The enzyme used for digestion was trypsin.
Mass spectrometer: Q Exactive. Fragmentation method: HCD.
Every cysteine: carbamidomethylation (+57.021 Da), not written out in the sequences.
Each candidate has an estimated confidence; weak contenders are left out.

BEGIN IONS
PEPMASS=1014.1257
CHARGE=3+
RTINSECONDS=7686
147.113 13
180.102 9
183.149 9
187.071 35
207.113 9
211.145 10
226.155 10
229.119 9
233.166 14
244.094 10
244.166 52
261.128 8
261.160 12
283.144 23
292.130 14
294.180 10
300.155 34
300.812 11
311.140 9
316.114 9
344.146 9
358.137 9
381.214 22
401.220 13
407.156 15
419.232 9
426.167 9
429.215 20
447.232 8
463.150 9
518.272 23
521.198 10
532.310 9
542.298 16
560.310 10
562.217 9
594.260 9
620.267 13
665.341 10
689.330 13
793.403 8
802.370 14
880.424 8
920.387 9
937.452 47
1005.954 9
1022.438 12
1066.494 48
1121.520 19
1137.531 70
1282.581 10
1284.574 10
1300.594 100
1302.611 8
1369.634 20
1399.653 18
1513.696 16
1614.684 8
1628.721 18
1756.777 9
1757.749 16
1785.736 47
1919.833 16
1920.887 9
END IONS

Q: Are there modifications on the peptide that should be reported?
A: Yes. Modification(s): oxidation on M6.

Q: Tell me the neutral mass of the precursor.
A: 3039.355 Da, calculated as (m/z − 1.00728) × 3.

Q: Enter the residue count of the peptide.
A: The peptide has 26 residues.

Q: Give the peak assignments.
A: y1 (147.113); y2 (294.180); y3 (381.214); y4 (518.272); y5 (665.341); y6 (793.403); y7 (880.424); y8 (937.452); y9 (1066.494); y10 (1137.531); y11 (1300.594); y12 (1399.653); y13 (1513.696); y14 (1628.721); y15 (1756.777); y16 (1919.833); b2 (187.071); b3 (300.155); b4 (447.232); b5 (560.310); b9 (1022.438); b10 (1121.520); b11 (1284.574); y11-H2O (1282.581); b4-H2O (429.215); b5-H2O (542.298); b6-H2O (689.330); a5 (532.310); internal-EV (229.119); internal-LF-CO (233.166); internal-QD (244.094); internal-LM[+15.9949] (261.128); internal-LF (261.160); internal-YQ (292.130); internal-ADE (316.114); internal-DEV (344.146); internal-QDN (358.137); internal-YQD (407.156); internal-M[+15.9949]ADE (463.150); internal-YQDN (521.198)

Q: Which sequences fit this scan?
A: EGLFLM[+15.9949]ADEVYQDNVYAEGSQFHSFK [very strong]

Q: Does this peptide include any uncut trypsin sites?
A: None were missed.

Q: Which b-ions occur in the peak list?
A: b2, b3, b4, b5, b9, b10 and b11.

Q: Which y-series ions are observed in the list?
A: y1, y2, y3, y4, y5, y6, y7, y8, y9, y10, y11, y12, y13, y14, y15 and y16.

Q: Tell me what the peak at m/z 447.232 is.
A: mz=447.232; ion=b4; description=the first 4 residues (EGLF), charge 1+